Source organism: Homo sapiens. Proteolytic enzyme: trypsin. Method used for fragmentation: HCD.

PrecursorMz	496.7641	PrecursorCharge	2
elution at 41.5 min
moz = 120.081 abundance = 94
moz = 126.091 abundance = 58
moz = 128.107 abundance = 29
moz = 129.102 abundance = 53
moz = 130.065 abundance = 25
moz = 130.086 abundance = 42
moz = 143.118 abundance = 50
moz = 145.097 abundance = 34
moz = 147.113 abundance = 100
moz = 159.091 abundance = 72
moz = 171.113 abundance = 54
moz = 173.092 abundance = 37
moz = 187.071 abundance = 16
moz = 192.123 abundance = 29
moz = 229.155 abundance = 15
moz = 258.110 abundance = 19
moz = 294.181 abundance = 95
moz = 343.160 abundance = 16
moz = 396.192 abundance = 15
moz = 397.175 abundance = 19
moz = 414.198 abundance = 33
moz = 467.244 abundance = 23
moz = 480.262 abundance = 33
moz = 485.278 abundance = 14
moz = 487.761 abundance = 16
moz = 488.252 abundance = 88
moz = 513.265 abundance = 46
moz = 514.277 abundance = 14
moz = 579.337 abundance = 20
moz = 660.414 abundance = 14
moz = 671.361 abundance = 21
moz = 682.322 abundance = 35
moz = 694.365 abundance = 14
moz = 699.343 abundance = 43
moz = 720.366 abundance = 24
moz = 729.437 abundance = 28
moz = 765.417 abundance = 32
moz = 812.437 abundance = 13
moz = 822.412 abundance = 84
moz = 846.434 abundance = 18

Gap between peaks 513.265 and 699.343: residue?
A difference of 186.078 is observed; it matches tryptophan (W), residue mass 186.079.

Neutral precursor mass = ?
Result 991.514 Da; calc: (m/z − 1.00728) × 2.

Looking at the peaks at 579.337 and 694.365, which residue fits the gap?
The separation is 115.028, consistent with aspartate (D) at residue mass 115.027.

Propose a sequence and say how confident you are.
[Acetyl]-KGADVWFK (0.99)

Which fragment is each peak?
120.081 [imm F], 129.102 [y(1)-H2O], 130.086 [y(1)-NH3], 143.118 [a(1)], 147.113 [y(1)], 159.091 [imm W], 171.113 [b(1)], 187.071 [int AD], 294.181 [y(2)], 343.160 [int GADV], 396.192 [b(4)-H2O], 397.175 [b(4)-NH3], 414.198 [b(4)], 480.262 [y(3)], 487.761 [precursor-H2O++], 488.252 [precursor-NH3++], 513.265 [b(5)], 579.337 [y(4)], 682.322 [b(6)-NH3], 694.365 [y(5)], 699.343 [b(6)], 822.412 [y(7)]